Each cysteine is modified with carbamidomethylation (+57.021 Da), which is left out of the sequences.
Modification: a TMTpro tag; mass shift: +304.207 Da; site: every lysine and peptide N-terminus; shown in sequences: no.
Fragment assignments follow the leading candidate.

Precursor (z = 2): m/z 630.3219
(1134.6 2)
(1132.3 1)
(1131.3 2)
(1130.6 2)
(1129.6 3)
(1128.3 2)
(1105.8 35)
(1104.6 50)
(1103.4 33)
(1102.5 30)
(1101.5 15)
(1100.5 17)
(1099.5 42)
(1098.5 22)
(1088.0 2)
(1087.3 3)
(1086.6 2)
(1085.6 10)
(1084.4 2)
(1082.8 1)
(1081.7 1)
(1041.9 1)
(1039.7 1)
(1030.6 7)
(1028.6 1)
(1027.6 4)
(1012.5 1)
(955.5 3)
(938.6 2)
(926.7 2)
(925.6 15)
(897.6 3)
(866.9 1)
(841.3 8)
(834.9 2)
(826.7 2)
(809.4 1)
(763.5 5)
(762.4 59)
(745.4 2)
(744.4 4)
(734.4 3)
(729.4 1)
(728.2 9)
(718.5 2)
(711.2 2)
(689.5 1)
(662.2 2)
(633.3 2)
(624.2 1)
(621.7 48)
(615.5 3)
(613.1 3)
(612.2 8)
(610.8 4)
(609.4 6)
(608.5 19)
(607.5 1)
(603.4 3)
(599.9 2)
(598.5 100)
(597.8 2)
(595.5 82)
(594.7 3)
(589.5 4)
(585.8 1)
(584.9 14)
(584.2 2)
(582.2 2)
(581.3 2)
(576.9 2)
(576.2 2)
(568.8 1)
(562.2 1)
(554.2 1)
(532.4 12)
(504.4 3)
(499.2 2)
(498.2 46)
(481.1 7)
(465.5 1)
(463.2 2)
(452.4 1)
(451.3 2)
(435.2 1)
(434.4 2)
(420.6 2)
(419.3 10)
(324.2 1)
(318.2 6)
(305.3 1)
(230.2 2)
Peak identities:
- 318.2: y2-17
- 419.3: b1
- 481.1: y3-17
- 498.2: y3
- 499.2: y3 13C
- 504.4: a2
- 532.4: b2
- 615.5: b3-18
- 621.7: p-18^2
- 633.3: b3
- 728.2: y5
- 734.4: a4
- 744.4: b4-18
- 762.4: b4
- 763.5: b4 13C
- 841.3: y6
- 897.6: a5
- 925.6: b5
- 926.7: b5 13C
- 1085.6: b6
- 1086.6: b6 13C
Proposed peptide: NITEYCR
Assignment confidence: 98%
Formula: C47[13C]7H87N13[15N]2O17S
Theoretical neutral mass: 1258.6301 Da
Share of listed intensity explained: 31%
Protein match: ATP-dependent DNA helicase Q1 (RECQL, P46063)
Protein positions: 488-494
Neutral mass: 1258.629 Da
Residues whose order the peaks leave open: none

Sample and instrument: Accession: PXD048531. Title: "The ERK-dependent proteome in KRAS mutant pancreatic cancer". Organism: Homo sapiens. Urea lysis, reduction/alkylation, LysC/trypsin digestion, TMTpro 16-plex labelling, high-pH RP fractionation (24 proteome fractions; Fe-NTA then TiO2 phosphoenrichment), nanoLC C18 120 min on Orbitrap Fusion Lumos, SPS-MS3 for proteome, HCD MS2 for phosphoproteome. Conditions of this sample: material: cultured cells; health: pancreatic ductal adenocarcinoma (KRAS mutant); extract: total peptides (global proteome); multiplexed conditions: SCH772984 1 uM vs vehicle (DMSO), 1 h and 24 h; fraction: 15. Protein digestion was performed with trypsin. Acquisition: CID on Orbitrap Fusion Lumos. Fragment tolerance: 0.5 m/z.